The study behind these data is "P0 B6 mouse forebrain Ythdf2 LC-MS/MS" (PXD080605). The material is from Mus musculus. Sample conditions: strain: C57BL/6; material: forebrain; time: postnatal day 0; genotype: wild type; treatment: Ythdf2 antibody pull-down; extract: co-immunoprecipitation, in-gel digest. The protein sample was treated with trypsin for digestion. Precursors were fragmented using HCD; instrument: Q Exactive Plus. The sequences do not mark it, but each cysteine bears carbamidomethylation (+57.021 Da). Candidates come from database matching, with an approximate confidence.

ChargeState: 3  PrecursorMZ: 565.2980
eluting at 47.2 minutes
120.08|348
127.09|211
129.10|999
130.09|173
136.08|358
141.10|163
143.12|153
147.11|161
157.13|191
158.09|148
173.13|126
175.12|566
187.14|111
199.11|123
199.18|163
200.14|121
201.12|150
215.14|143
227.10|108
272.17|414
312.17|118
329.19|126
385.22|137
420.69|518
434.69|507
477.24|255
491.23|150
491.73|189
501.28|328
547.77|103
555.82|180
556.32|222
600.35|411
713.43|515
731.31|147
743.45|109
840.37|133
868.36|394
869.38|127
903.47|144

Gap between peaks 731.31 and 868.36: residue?
Peak-to-peak difference 137.05; matches histidine (H), residue mass 137.06.

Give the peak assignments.
y_1 +R = 175.12; y_3 +PG = 329.19; y_5 +AT = 501.28; y_6 +V = 600.35; y_7 +L = 713.43; b_6 = 731.31; b_7 +H = 868.36; b_7^2+ = 434.69; b_8^2+ +L = 491.23; b_9^2+ +L = 547.77; y_1-NH3 = 158.09; y_3-NH3 = 312.17; a_2 = 201.12

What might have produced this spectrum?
{"DLERGCHLLVATPGR": 0.99}

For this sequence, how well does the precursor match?
The error is -0.5 ppm, given a calculated m/z of 565.2983.